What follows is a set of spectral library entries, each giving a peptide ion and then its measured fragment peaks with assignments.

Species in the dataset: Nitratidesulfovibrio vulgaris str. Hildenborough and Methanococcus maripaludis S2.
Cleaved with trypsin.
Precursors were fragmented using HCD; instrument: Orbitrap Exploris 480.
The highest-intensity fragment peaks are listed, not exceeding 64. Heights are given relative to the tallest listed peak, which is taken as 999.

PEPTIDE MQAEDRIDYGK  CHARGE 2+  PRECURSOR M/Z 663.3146
104.053 492 imm. M
110.071 32
118.506 31
129.102 241 y1-H2O+
130.086 106 y1-NH3+
136.076 63 imm. Y
147.113 226 y1+
149.075 298
186.124 80 y2-H2O+
204.135 307 y2+
232.111 34 a2+
243.080 134 b2-NH3+
260.107 394 b2+
269.125 24
331.143 97 b3+
367.198 523 y3+
385.215 24
480.216 31 b8++
482.222 67 y4+
533.764 86 y9++
577.325 32
579.776 25
588.787 107 y10-H2O++
589.281 225 y10-NH3++
597.793 286 y10++
645.324 46
645.794 252
654.301 78 p-H2O++
654.799 85 p-NH3++
700.328 86
731.315 53 b6+
751.409 119 y6+
811.355 40
816.397 33
828.376 39
844.389 32
863.392 23
866.439 156 y7+
867.420 41
872.485 51
887.435 34
890.515 28
924.387 35
938.421 81
943.522 55
959.427 740 b8+
959.679 24
977.465 36 y8-H2O+
995.481 230 y8+
1031.453 32
1048.507 105 y9-H2O+
1049.496 79 y9-NH3+
1050.483 24
1066.222 27
1066.518 999 y9+
1066.819 25
1094.489 27 a9+
1122.492 182 b9+
1151.524 26 a10+
1176.549 32
1177.548 78 y10-NH3+
1179.514 175 b10+
1194.578 125 y10+
1197.527 92
Assignment confidence: 99%